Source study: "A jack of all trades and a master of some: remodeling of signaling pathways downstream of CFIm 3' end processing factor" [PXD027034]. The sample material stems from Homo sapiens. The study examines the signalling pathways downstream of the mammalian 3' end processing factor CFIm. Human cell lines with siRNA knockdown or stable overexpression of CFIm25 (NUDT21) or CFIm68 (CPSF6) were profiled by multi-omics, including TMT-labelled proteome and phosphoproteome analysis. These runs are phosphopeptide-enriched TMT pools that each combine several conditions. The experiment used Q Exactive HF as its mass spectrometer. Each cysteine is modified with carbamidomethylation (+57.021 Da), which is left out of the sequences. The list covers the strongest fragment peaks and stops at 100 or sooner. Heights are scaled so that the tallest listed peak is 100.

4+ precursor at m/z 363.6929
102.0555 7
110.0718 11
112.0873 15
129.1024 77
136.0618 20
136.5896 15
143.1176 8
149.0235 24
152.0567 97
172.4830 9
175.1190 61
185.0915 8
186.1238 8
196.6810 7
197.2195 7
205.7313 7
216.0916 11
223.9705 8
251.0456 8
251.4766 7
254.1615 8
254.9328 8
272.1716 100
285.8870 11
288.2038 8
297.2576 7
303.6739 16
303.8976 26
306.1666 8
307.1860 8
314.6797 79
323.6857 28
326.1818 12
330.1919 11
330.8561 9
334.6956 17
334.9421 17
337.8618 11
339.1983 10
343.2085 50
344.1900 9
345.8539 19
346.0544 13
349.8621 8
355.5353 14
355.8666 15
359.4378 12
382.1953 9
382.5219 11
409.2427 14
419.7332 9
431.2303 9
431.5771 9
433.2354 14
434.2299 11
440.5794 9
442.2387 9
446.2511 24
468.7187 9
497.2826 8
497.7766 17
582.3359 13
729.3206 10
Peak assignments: no ion series assigned
Candidate peptides: unassigned